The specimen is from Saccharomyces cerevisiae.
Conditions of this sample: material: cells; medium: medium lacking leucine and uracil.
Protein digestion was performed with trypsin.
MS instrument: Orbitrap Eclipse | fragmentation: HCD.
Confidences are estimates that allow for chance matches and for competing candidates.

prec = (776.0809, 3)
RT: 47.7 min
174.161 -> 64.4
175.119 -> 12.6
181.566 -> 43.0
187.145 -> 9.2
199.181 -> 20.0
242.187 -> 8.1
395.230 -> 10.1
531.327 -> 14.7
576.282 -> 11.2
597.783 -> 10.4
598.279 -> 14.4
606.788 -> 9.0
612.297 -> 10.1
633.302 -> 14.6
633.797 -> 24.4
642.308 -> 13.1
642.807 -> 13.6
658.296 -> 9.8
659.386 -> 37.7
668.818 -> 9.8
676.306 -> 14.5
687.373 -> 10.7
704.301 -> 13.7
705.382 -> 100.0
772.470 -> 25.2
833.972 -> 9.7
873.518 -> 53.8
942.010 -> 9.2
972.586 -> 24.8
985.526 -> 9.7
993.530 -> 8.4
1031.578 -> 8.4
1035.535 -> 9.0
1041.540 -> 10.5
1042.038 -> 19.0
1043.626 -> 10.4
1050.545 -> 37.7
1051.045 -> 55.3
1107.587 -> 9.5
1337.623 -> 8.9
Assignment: QLK(+42.01)QEHEYNAAVTIQSK(+42.01)VR
P(correct): 35%
Marked peaks:
* 175.119 = y1
* 531.327 = y4
* 659.386 = y5
* 772.470 = y6
* 873.518 = y7
* 972.586 = y8
* 1043.626 = y9
* 606.788 = b9^2+
* 642.308 = b10^2+
* 395.230 = b3-17
* 597.783 = b9-18^2+
* 598.279 = b9-17^2+
* 633.302 = b10-18^2+
* 633.797 = b10-17^2+
* 1337.623 = b11-17
* 668.818 = b11-18^2+
* 642.807 = b10^2+ iso1